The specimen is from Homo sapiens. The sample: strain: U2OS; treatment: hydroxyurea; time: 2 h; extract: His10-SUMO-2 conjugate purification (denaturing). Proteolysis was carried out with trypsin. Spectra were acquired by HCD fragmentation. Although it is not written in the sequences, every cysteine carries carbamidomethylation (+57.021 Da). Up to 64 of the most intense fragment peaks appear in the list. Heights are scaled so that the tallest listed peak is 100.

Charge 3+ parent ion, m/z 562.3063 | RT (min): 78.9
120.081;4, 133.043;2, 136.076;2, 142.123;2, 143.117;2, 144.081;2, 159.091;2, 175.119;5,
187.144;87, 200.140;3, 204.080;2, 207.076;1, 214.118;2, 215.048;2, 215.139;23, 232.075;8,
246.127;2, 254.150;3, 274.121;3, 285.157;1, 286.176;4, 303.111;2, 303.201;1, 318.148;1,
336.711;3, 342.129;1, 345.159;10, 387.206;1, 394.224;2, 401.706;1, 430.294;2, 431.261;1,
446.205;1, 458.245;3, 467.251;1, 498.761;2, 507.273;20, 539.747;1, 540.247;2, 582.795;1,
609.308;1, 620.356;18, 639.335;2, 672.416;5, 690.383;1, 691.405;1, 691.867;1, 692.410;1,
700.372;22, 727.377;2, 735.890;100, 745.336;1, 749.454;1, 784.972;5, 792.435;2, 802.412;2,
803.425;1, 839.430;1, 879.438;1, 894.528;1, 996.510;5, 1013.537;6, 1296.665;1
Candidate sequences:
* TIACLLPEDLEVRR (secure)
Modifications: only the fixed ones
Theoretical neutral mass: 1683.8978 Da
Error: -0.4 ppm
Intensity explained: 85%
Protein: Zinc finger protein Rlf (RLF, Q13129)
Location: 397-410
Protein's organism: Homo sapiens
Fragment ions: y1 175.119, y5 672.416, y5++ 336.711, y6++ 394.224, y8 1013.537, y8++ 507.273, y10++ 620.356, y11++ 700.372, y11+++ 467.251, y12++ 735.890, y13++ 792.435, b2 215.139, b3 286.176, b4 446.205, y8-NH3 996.510, y8-NH3++ 498.761, y12-NH3++ 727.377, a2 187.144, AC-CO internal 204.080, AC internal 232.075, CL-CO internal 246.127, CL internal 274.121, PED internal 342.129, IAC internal 345.159, CLL internal 387.206, IACL internal 458.245, imm. C(cam) 133.043